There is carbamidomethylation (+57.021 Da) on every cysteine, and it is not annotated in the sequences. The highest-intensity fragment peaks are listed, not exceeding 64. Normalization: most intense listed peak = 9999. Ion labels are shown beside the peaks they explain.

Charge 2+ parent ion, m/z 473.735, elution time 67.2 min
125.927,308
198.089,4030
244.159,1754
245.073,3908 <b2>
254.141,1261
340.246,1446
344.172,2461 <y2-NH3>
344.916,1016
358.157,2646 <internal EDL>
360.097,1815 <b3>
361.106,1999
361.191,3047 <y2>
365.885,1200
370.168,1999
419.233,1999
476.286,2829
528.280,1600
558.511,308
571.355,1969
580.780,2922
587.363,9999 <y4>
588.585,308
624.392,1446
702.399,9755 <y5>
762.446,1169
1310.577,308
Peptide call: DEDLLWR (85%) / other (15%)
Molecular formula: C42H63N11O14
Calculated monoisotopic mass: 945.4556 Da
Cleavages seen: 3 of 6
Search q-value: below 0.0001
Protein match: Protein phosphatase 2C homolog 4 (ptc4, O14156)
Taxon: Schizosaccharomyces pombe
Precursor neutral mass: 945.455 Da
Order not shown by the fragments: D1-E2, W6-R7

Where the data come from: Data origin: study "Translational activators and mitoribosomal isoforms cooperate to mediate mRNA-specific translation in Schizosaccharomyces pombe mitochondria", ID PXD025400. Sample organism: Schizosaccharomyces pombe 927. The study identifies translational activators (Cbp7, Cbp8) and partners controlling Cytb and Cox1 synthesis in fission yeast mitochondria. cMyc-tagged Cbp7, Mrh5 and Ppr4 were immunoprecipitated from mitochondrial extracts, with an untagged wild type as control, and co-purifying proteins were identified by LC-MS/MS. Sample details: material: mitochondria; extract: anti-cMyc immunoprecipitate. Digestion of the proteins employed trypsin. MS/MS acquired on timsTOF Pro.